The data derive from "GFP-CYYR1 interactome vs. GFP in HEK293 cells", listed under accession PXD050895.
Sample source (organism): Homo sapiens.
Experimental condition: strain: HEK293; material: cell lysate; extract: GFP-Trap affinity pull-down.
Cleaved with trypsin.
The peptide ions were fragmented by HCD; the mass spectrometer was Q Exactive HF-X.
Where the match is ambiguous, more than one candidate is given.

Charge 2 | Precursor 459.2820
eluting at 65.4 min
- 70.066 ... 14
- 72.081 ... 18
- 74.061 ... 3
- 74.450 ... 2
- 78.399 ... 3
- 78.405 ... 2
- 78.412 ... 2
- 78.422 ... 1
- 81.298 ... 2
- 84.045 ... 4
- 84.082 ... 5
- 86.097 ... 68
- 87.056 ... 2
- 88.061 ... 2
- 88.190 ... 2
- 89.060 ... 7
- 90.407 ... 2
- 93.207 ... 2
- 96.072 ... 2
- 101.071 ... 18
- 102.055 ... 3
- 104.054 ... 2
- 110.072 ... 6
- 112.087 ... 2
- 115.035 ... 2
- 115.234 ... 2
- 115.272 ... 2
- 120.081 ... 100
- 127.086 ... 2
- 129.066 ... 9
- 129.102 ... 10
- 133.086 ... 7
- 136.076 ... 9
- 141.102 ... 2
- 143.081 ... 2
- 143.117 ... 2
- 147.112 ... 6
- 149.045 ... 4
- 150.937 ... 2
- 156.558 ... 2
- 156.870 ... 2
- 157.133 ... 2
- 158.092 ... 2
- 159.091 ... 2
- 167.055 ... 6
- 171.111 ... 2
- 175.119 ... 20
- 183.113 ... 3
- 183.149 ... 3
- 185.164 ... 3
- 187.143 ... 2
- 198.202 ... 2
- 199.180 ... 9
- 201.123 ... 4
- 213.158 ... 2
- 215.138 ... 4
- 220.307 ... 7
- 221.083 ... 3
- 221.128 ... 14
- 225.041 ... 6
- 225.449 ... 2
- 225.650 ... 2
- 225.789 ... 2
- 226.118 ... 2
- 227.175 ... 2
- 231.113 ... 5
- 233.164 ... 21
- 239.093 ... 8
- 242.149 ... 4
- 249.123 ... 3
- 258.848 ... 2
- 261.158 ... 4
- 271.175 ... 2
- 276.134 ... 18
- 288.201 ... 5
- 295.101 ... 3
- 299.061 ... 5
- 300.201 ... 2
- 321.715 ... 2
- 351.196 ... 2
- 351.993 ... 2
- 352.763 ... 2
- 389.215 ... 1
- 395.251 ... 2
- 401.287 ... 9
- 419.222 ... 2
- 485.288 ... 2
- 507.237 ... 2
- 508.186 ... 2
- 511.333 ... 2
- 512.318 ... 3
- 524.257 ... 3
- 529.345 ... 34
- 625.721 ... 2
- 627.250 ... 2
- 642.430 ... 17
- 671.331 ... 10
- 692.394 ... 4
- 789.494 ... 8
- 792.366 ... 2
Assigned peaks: 175.119 (y1 +R), 288.201 (y2 +L), 401.287 (y3 +L), 529.345 (y4 +Q), 642.430 (y5 +I), 321.715 (y5^2), 789.494 (y6 +F), 395.251 (y6^2), 129.066 (b2 +GA), 276.134 (b3 +F), 389.215 (b4 +I), 158.092 (y1-NH3), 271.175 (y2-NH3), 511.333 (y4-H2O), 512.318 (y4-NH3), 101.071 (a2), 199.180 (internal-LL-CO), 227.175 (internal-LL), 233.164 (internal-FI-CO), 242.149 (internal-IQ), 261.158 (internal-FI), 84.045 (imm Q-NH3), 86.097 (imm L/I), 112.087 (imm R-NH3), 120.081 (imm F)
Top hit: GAFIQLLR
Probability correct: 0.99
PTMs: none; Molecular formula: C43H72N12O10; Explained intensity: 58%; Bonds covered: 6 of 7; From protein: Nucleolar GTP-binding protein 2 (GNL2, Q13823); Species: Homo sapiens; Order not fixed by the main ion series: G1-A2